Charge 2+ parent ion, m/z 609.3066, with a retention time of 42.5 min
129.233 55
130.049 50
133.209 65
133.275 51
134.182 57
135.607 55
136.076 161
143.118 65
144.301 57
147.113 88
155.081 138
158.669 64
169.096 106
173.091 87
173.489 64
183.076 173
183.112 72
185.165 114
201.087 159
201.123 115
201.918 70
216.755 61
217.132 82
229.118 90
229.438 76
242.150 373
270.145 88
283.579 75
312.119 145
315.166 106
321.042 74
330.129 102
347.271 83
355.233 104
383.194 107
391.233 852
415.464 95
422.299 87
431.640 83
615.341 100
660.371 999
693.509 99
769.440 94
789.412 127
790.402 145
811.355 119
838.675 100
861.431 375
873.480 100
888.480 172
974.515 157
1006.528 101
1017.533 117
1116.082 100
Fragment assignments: 147.113 [y1 +K] | 391.233 [y3 +PF] | 660.371 [y6 +PAT] | 789.412 [y7 +E] | 888.480 [y8 +V] | 1017.533 [y9 +E] | 201.087 [b2 +EA] | 330.129 [b3 +E] | 183.076 [b2-H2O] | 312.119 [b3-H2O] | 173.091 [a2] | 169.096 [int PA] | 201.123 [int EV-CO] | 229.118 [int EV] | 270.145 [int PAT]
Sequence: EAEVEPATPFK
Assignment confidence: 99%
Modified residues: none
Chemical formula: C55H84N12O19
Calculated monoisotopic mass: 1216.5976 Da
Intensity explained: 46%
Bonds covered: 6 of 10
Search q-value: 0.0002
Protein: Metallo-beta-lactamase domain-containing protein (THSYN_06260, A0A2K8UGS1)
Position in protein: 660-670
Residues the ladder does not order: E1-A2, P6-T8, P9-F10

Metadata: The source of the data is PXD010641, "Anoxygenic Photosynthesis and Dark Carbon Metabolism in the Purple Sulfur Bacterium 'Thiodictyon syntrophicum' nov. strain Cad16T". The sample is from Candidatus Thiodictyon syntrophicum str. Cad16. Sample conditions: strain: Cad16T; genome: GCA_002813775.1; material: cells from in situ dialysis bag culture; medium: autotrophic Pfennig's medium II; setting: Lake Cadagno chemocline, in situ. Digested with trypsin. Acquired on Q Exactive with HCD.